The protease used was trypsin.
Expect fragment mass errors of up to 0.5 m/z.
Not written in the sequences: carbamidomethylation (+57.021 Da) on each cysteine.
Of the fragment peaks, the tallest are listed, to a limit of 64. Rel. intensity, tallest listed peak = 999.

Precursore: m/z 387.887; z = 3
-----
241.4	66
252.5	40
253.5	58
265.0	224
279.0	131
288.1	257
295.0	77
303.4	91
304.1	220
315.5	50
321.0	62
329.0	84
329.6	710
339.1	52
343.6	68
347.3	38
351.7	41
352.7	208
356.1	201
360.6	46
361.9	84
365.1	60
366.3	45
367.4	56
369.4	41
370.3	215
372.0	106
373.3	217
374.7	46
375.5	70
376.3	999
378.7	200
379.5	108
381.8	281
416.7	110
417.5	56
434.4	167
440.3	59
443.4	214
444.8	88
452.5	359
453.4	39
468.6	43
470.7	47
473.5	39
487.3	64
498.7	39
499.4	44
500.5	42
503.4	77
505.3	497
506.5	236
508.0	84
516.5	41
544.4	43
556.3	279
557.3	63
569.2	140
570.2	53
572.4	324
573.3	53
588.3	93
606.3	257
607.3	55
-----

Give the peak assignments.
y4 (434.4), y5 +A (505.3), y6 +T (606.3), y6^2+ (304.1), b4 (443.4), b5 +I (556.3), b5^2+ (279.0), b6^2+ +T (329.6), b5 M+1 (557.3), y6 M+1 (607.3)

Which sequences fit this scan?
KVTNITATEGK
How sure: 95%